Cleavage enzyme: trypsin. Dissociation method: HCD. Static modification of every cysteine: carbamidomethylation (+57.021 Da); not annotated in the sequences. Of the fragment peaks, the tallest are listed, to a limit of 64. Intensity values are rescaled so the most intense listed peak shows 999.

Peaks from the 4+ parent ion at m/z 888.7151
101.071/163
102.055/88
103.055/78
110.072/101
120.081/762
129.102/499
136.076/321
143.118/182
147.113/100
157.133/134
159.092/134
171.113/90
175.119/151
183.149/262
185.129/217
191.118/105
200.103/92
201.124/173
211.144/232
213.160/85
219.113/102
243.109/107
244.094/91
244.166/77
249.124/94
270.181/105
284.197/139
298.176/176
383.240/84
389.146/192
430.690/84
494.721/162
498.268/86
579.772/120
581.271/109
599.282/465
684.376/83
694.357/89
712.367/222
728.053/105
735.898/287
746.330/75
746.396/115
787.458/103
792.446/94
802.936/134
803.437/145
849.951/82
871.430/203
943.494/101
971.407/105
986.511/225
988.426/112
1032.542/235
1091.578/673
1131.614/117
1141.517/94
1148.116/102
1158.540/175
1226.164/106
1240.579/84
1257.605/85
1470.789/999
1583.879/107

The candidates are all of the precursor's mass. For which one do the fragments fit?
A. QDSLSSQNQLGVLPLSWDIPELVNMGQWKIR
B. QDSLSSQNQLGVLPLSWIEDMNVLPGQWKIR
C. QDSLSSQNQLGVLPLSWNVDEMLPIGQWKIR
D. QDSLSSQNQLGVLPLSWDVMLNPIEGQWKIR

QDSLSSQNQLGVLPLSWDIPELVNMGQWKIR (A). Compare the matched b and y ions: 19 for A, 13 for B, 13 for C and 15 for D.

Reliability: 99%
Annotation:
y1	175.119
y6	787.458
y8	1032.542
y9	1131.614
y12	1470.789
y12++	735.898
y13	1583.879
y13++	792.446
y14++	849.951
y16++	986.511
y18++	1091.578
y18+++	728.053
y19++	1148.116
y21++	1226.164
b2	244.094
b7	746.330
b9	988.426
b11	1158.540
b12	1257.605
b9-NH3	971.407
b11-NH3	1141.517
b12-NH3	1240.579
a1	101.071
int. LG-CO	143.118
int. LG	171.113
int. LP-CO	183.149
int. SL	201.124
int. LP	211.144
int. VL	213.160
int. QN	243.109
int. LGV	270.181
int. PLS	298.176
int. SWD	389.146
int. PLSWD	599.282
int. PLSWDI	712.367
immonium E	102.055
immonium W	159.092